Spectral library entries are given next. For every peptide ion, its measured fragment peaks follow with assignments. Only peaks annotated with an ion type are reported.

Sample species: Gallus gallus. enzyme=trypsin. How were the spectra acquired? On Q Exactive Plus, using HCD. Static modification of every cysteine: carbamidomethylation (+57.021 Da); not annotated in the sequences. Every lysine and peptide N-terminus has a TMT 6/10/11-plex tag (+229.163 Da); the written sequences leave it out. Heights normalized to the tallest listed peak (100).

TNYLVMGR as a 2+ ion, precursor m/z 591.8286
- 104.053 [8] = imm. M
- 112.087 [13] = imm. R-NH3
- 136.075 [11] = imm. Y
- 158.092 [17] = y1-NH3
- 175.119 [38] = y1
- 215.113 [20] = y2-NH3
- 230.170 [100] = cleaved tag
- 232.140 [6] = y2
- 331.217 [15] = b1
- 346.156 [10] = y3-NH3
- 363.181 [8] = y3
- 391.195 [6] = int(NYL)
- 445.260 [17] = b2
- 462.246 [7] = y4
- 580.324 [11] = a3
- 582.822 [6] = precursor-H2O^2+
- 583.312 [5] = precursor-NH3^2+
- 608.324 [39] = b3
- 721.406 [54] = b4
- 738.390 [7] = y6
- 820.475 [40] = b5
- 852.431 [16] = y7
- 951.513 [9] = b6
Probability correct: 0.99

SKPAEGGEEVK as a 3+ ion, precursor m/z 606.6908
- 102.056 [5] = imm. E
- 230.170 [100] = cleaved tag
- 317.203 [15] = b1
- 337.733 [37] = b2^2+
- 376.275 [54] = y1
- 421.777 [14] = b4^2+
- 475.344 [30] = y2
- 486.298 [54] = b5^2+
- 514.812 [8] = b6^2+
- 543.320 [11] = b7^2+
- 572.809 [6] = y9^2+
- 573.309 [7] = y9^2+ 13C
- 586.374 [6] = y3-H2O
- 600.687 [28] = precursor-H2O^3+
- 604.384 [22] = y3
- 646.464 [8] = a2
- 672.363 [70] = b9^2+
- 674.457 [15] = b2
- 721.899 [24] = b10^2+
- 733.428 [5] = y4
- 751.430 [16] = y10^2+
- 847.469 [42] = y6
- 971.594 [6] = b5
- 976.505 [11] = y7
- 1144.604 [45] = y9
- 1343.720 [9] = b9
Probability correct: 0.99

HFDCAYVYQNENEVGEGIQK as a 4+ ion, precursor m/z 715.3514
- 101.071 [10] = imm. Q
- 102.055 [10] = imm. E
- 120.081 [2] = imm. F
- 133.043 [3] = imm. C(cam)
- 136.076 [69] = imm. Y
- 159.077 [4] = int(GE-CO)
- 187.071 [15] = int(GE)
- 216.098 [4] = int(NE-CO)
- 226.082 [18] = int(NE-H2O)
- 230.170 [21] = cleaved tag
- 235.145 [6] = int(YV-CO)
- 243.108 [4] = int(QN)
- 244.092 [29] = int(NE)
- 244.157 [12] = y2-NH3^2+
- 252.671 [7] = y2^2+
- 263.138 [3] = int(YV)
- 292.129 [12] = int(YQ)
- 315.166 [12] = b3^2+
- 343.160 [5] = int(NEV)
- 354.142 [3] = int(QNE-H2O)
- 355.125 [6] = int(ENE-H2O)
- 358.136 [4] = int(NEN)
- 367.229 [8] = b1
- 372.151 [3] = int(QNE)
- 373.134 [3] = int(ENE)
- 376.275 [57] = y1
- 395.181 [31] = b4^2+
- 406.171 [3] = int(YQN)
- 430.699 [53] = b5^2+
- 486.322 [7] = y2-H2O
- 487.307 [22] = y2-NH3
- 504.334 [100] = y2
- 512.231 [37] = b6^2+
- 514.299 [3] = b2
- 535.216 [5] = int(YQNE)
- 561.765 [24] = b7^2+
- 617.416 [12] = y3
- 629.323 [17] = b3
- 643.296 [4] = b8^2+
- 674.439 [36] = y4
- 707.323 [4] = b9^2+
- 785.468 [2] = y5-H2O
- 789.355 [8] = b4
- 803.484 [6] = y5
- 828.869 [6] = b11^2+
- 842.488 [4] = y6-H2O
- 843.481 [3] = y6-NH3
- 860.502 [35] = y6
- 941.894 [3] = b13-NH3^2+
- 950.411 [7] = b13^2+
- 959.568 [11] = y7
- 995.461 [9] = a6
- 1023.454 [44] = b6
- 1094.522 [5] = a7
- 1122.524 [42] = b7
- 1285.585 [14] = b8
Probability correct: 0.99

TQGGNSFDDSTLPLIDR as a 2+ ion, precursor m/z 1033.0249
- 112.087 [5] = imm. R-NH3
- 120.081 [5] = imm. F
- 157.109 [3] = y1-H2O
- 158.092 [7] = y1-NH3
- 175.119 [100] = y1
- 183.149 [10] = int(LP-CO)
- 211.144 [22] = int(LP)
- 229.119 [2] = int(ID)
- 230.170 [57] = cleaved tag
- 273.118 [8] = y2-NH3
- 290.145 [11] = y2
- 303.223 [16] = a1
- 324.227 [9] = int(LPL)
- 331.217 [34] = b1
- 386.203 [7] = y3-NH3
- 403.230 [7] = y3
- 431.281 [10] = a2
- 439.256 [10] = int(PLID)
- 441.267 [5] = b2-H2O
- 459.275 [25] = b2
- 516.299 [14] = b3
- 573.319 [8] = b4
- 596.340 [17] = y5-NH3
- 613.366 [38] = y5
- 659.371 [5] = a5
- 687.360 [19] = b5
- 726.452 [8] = y6
- 774.391 [14] = b6
- 827.499 [4] = y7
- 893.472 [5] = a7
- 896.523 [3] = y8-H2O
- 914.529 [71] = y8
- 921.459 [7] = b7
- 1012.538 [4] = y9-NH3
- 1019.474 [3] = b8-NH3
- 1024.019 [19] = precursor-H2O^2+
- 1024.514 [44] = precursor-NH3^2+
- 1029.555 [34] = y9
- 1036.487 [29] = b8
- 1134.494 [4] = b9-NH3
- 1144.586 [6] = y10
- 1151.515 [39] = b9
- 1220.550 [3] = b10-H2O
- 1238.545 [6] = b10
- 1291.646 [4] = y11
- 1311.592 [4] = a11
- 1321.582 [6] = b11-H2O
- 1339.590 [14] = b11
- 1378.691 [8] = y12
- 1434.667 [6] = b12-H2O
- 1452.672 [16] = b12
- 1492.722 [4] = y13
- 1549.743 [4] = b13
- 1550.747 [5] = b13 13C
- 1606.780 [10] = y15
- 1607.774 [12] = y15 13C
- 1717.792 [6] = y16-NH3
- 1873.873 [3] = b16-NH3
- 1890.916 [7] = b16
- 1891.924 [13] = b16 13C
Probability correct: 0.99

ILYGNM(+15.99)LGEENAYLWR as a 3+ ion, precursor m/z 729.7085
- 102.055 [7] = imm. E
- 112.087 [3] = imm. R-NH3
- 136.075 [27] = imm. Y
- 158.092 [5] = y1-NH3
- 159.076 [4] = int(GE-CO)
- 159.091 [8] = imm. W
- 171.112 [4] = int(LG)
- 172.071 [11] = int(GN)
- 175.118 [36] = y1
- 186.087 [4] = int(NA)
- 187.071 [10] = int(GE)
- 226.082 [4] = int(EN-H2O)
- 230.169 [22] = cleaved tag
- 233.131 [5] = int(M(+15.99)L-CO)
- 235.108 [2] = int(AY)
- 244.092 [3] = int(EN)
- 261.126 [3] = int(M(+15.99)L)
- 262.085 [2] = int(NM(+15.99))
- 297.120 [3] = int(ENA-H2O)
- 315.129 [4] = int(ENA)
- 315.258 [10] = a1
- 316.112 [4] = int(GEE)
- 335.134 [4] = int(YGN)
- 343.253 [24] = b1
- 344.171 [14] = y2-NH3
- 349.149 [5] = int(NAY)
- 361.197 [23] = y2
- 456.337 [45] = b2
- 457.252 [5] = y3-NH3
- 474.281 [19] = y3
- 591.408 [4] = a3
- 619.400 [31] = b3
- 637.343 [24] = y4
- 676.422 [39] = b4
- 708.379 [18] = y5
- 762.468 [11] = a5
- 790.464 [100] = b5
- 805.402 [4] = y6-NH3
- 822.423 [31] = y6
- 873.501 [12] = b6-CH4SO
- 933.455 [5] = y7-H2O
- 934.444 [5] = y7-NH3
- 937.499 [28] = b6
- 951.466 [27] = y7
- 986.581 [3] = b7-CH4SO
- 1043.599 [2] = b8-CH4SO
- 1050.579 [7] = b7
- 1062.488 [3] = y8-H2O
- 1063.488 [3] = y8-NH3
- 1080.506 [17] = y8
- 1107.597 [3] = b8
- 1119.516 [7] = y9-H2O
- 1120.510 [8] = y9-NH3
- 1137.529 [67] = y9
- 1250.612 [16] = y10
Probability correct: 0.99